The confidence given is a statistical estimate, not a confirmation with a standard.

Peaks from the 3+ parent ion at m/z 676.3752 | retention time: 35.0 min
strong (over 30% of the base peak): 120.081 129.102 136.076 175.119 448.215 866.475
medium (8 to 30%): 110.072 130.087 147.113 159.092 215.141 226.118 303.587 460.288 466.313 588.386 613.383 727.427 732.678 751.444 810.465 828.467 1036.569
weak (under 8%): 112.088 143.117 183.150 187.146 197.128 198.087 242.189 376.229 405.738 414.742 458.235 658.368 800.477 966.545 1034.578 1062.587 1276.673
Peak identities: R-NH3 immonium = 112.088; F immonium = 120.081; Y immonium = 136.076; y1+ = 175.119; internal-TI-CO = 187.146; internal-VP = 197.128; internal-TI = 215.141; y6++ = 376.229; b7-H2O++ = 405.738; b7++ = 414.742; y4+ = 460.288; b4+ = 466.313; y5+ = 588.386; b5+ = 613.383; b6+ = 727.427; y6+ = 751.444; a7+ = 800.477; b7-H2O+ = 810.465; b7+ = 828.467; y7+ = 866.475; a9+ = 1034.578; y9+ = 1036.569; b9+ = 1062.587; b11+ = 1276.673
Best hit: RVPLFNTYAVDYKATIR
Estimated probability: 99%
Molecular formula: C94H147N25O25; Precursor error: +1.9 ppm; Cleavages seen: 11 of 16; Protein's organism: Pyrococcus furiosus; Measured neutral mass: 2026.104 Da

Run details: The sample derives from Pyrococcus furiosus. Conditions of this sample: material: His-tag affinity eluate from cell lysate; genotype: His-tagged rpoD (RNA polymerase subunit D); treatment: pulldown bait: His-tagged RNA polymerase; time: 12 hours growth; medium: half-strength SME with yeast extract, peptone, pyruvate; setting: 95 °C, anaerobic. Cleaved with trypsin. The data come from Q Exactive HF.